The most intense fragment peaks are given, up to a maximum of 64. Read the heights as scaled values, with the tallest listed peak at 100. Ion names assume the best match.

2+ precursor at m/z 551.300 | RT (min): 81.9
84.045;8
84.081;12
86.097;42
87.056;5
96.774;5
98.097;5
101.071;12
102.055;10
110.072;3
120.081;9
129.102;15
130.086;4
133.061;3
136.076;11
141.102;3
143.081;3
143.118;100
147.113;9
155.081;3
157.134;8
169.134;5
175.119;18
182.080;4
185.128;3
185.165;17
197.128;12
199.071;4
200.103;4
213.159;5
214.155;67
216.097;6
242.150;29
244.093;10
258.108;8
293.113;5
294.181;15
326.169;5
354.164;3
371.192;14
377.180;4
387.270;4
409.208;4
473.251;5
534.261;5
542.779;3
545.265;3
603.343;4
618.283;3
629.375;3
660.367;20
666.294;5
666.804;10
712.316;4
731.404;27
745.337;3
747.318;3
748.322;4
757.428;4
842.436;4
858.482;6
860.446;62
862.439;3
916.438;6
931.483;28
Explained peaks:
y1	175.119
y3	387.270
y5	603.343
y6	660.367
y7	731.404
y8	860.446
y9	931.483
b2	242.150
b3	371.192
y8-H2O	842.436
a1	143.118
a2	214.155
prec-NH3²⁺	542.779
int IV-CO	185.165
int IV	213.159
int AGS	216.097
int EAG	258.108
imm(E-H2O)	84.045
imm(L/I)	86.097
imm(E)	102.055
Potential peptides:
1. (cam)-LAEAGSEIVR (80%)
Measured neutral mass: 1100.585 Da

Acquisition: Recorded for this sample: organism: Synechococcus; treatment: cyanophage infection. enzyme=trypsin. Fragment spectra were generated by HCD and measured on Q Exactive.